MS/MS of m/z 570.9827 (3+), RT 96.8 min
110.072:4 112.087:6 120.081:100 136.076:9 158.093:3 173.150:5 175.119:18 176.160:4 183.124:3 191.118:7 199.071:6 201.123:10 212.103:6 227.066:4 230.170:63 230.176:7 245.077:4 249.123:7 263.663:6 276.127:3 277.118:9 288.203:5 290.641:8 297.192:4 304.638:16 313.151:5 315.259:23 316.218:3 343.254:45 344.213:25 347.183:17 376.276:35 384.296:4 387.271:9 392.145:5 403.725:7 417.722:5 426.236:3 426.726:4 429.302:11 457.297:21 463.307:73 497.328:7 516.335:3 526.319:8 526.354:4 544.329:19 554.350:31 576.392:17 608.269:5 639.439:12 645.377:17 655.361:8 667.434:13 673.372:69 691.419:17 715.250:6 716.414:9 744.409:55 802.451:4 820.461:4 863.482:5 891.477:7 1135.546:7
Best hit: [+229.1629]-NISEAFEDLSK[+229.1629]
Estimated probability: 0.99
Mods: a TMT 6/10/11-plex tag on the N-terminus and a TMT 6/10/11-plex tag on K11
Molecular formula: C70[13C]8H125N15[15N]2O25
Calculated mass: 1709.9242 Da
Protein's organism: Homo sapiens
Neutral mass: 1709.926 Da
Ion assignments: {"120.081": "imm. F", "201.123": "internal IS", "227.066": "internal ED-H2O", "230.170": "whole tag", "245.077": "internal ED", "249.123": "internal FE-CO", "277.118": "internal FE", "316.218": "a1", "344.213": "b1", "376.276": "y1", "392.145": "internal FED", "429.302": "a2", "457.297": "b2", "463.307": "y2", "516.335": "a3", "526.319": "b3-H2O", "544.329": "b3", "576.392": "y3", "645.377": "a4", "655.361": "b4-H2O", "673.372": "b4", "691.419": "y4", "716.414": "a5", "744.409": "b5", "802.451": "y5-H2O", "820.461": "y5", "863.482": "a6", "891.477": "b6", "1135.546": "b8"}

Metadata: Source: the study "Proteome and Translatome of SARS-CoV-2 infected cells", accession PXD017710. Organism of origin: Homo sapiens. Experimental condition: run type: fraction series; material: cells; fraction: 4. Enzymatic digestion was performed using trypsin. The mass spectrometer used was Q Exactive HF, with HCD as the fragmentation method.